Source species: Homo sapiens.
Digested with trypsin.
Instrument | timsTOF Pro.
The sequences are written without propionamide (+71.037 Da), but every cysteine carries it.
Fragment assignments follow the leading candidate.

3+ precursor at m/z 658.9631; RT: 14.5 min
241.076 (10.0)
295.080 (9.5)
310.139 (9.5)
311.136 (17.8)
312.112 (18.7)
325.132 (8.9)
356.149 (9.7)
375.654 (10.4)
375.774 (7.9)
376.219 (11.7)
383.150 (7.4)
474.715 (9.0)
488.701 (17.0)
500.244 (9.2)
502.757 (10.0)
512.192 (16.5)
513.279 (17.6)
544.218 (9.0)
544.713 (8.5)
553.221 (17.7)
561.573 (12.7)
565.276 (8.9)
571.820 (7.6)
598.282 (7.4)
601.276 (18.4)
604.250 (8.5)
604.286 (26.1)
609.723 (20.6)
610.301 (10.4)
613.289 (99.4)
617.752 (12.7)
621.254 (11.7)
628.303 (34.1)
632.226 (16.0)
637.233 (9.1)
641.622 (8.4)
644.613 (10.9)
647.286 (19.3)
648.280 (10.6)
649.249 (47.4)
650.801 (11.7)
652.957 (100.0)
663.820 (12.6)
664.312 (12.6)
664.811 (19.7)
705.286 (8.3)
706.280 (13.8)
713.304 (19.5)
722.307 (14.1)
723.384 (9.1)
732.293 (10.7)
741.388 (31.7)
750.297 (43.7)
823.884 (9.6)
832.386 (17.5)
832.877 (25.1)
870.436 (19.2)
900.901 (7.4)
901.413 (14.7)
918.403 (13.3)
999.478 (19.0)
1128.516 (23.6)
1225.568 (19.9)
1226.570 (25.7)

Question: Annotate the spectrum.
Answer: y4 (376.22), y5 +H (513.28), y6 +D (628.30), y7 +I (741.39), y8 +E (870.44), y9 +E (999.48), y9^2 (500.24), y10 +E (1128.52), y11 +P (1225.57), y11^2 (613.29), y12^2 +T (663.82), y15^2 +AEH (832.39), y16^2 +H (900.90), b2 +CH (312.11), b3 +A (383.15), b4 +E (512.19), b5 +H (649.25), b5^2 (325.13), b6 +T (750.30), b6^2 (375.65), b8^2 +PE (488.70), b9^2 +E (553.22), b10^2 +E (617.75), y6-H2O (610.30), y7-H2O (723.38), y11-H2O^2 (604.29), b6-H2O (732.29), b9-H2O^2 (544.22), a5 (621.25), a6 (722.31), precursor-H2O^3 (652.96), int PEEEID (713.30), y11 isotope (1226.57)

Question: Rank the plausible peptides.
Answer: CHAEHTPEEEIDHTGAK
Confidence: very strong

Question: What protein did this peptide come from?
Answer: Heat shock 70 kDa protein 4L (HSPA4L, O95757), residues 540 to 556.